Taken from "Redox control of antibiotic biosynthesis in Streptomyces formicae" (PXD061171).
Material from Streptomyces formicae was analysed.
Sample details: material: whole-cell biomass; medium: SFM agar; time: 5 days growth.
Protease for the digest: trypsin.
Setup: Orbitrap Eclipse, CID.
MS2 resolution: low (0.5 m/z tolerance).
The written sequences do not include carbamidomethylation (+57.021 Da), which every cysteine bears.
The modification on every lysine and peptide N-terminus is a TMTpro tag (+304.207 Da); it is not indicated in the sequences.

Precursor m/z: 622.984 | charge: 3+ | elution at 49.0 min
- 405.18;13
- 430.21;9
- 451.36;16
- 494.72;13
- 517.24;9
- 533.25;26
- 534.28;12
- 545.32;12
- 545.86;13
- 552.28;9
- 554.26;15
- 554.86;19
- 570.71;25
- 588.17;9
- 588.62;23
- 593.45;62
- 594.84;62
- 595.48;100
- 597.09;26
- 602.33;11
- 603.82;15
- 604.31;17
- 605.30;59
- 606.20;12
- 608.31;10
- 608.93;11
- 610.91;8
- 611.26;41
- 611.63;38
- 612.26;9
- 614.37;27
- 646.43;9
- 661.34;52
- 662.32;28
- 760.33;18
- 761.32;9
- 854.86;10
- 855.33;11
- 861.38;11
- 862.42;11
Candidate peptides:
- LVEGSSETVQQDDR - high
Modified residues: only the fixed ones | Calculated mass: 1865.9291 Da | Taxon: Streptomyces formicae | Measured neutral mass: 1865.930 Da
Annotation: 405.18 -> y3, 533.25 -> y4, 661.34 -> y5, 760.33 -> y6, 861.38 -> y7, 611.26 -> y11^2+, 517.24 -> b2, 646.43 -> b3, 554.26 -> b8^2+, 603.82 -> b9^2+, 594.84 -> b9-H2O^2+, 534.28 -> y4 M+1, 662.32 -> y5 M+1, 761.32 -> y6 M+1